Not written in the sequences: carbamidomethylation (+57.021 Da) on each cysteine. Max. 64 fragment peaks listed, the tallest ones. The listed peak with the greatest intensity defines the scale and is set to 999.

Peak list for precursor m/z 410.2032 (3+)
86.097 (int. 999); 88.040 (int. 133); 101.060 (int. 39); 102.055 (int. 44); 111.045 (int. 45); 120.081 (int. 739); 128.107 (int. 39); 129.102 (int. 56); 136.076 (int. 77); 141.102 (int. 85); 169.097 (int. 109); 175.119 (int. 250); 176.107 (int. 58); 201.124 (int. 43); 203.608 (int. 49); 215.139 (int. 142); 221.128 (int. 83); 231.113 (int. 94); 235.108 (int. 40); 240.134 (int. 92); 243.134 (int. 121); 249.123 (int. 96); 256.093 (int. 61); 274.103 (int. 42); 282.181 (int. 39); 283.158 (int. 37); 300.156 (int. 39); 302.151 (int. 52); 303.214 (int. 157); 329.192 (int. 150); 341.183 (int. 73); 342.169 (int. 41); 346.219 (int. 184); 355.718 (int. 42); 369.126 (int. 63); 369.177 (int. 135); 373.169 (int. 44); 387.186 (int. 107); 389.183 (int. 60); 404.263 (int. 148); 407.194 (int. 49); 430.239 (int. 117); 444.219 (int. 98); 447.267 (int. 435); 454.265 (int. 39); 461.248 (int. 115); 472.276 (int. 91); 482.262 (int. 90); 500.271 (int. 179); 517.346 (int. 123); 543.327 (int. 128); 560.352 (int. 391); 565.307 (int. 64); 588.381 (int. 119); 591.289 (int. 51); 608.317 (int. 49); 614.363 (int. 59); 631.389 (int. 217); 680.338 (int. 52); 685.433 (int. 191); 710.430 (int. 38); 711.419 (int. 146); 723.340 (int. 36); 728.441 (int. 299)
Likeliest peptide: FTASVDFDK(+43.01)R 0.90
Monoisotopic mass: 1227.5884 Da | Matched intensity: 28% | Organism: Pseudomonas aeruginosa
Marked peaks: [(175.119, "y1 +R"), (346.219, "y2 +K(+43.01)"), (461.248, "y3 +D"), (608.317, "y4 +F"), (723.340, "y5 +D"), (249.123, "b2 +FT"), (407.194, "b4 +AS"), (329.192, "y2-NH3"), (444.219, "y3-NH3"), (591.289, "y4-NH3"), (231.113, "b2-H2O"), (302.151, "b3-H2O"), (389.183, "b4-H2O"), (221.128, "a2"), (373.169, "int. ASVD"), (88.040, "immonium D"), (120.081, "immonium F")]

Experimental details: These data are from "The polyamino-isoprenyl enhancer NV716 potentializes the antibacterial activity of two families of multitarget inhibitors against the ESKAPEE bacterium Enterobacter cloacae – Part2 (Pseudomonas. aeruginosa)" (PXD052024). The sample under study is from Pseudomonas aeruginosa BWHPSA046. Conditions of this sample: strain: PAO1; material: total cell lysate; extract: streptavidin enrichment of desthiobiotin-clicked proteins. Proteins were proteolysed with trypsin. Recorded on Q Exactive Plus. Charge deconvolution was applied to those fragments whose charge was readable.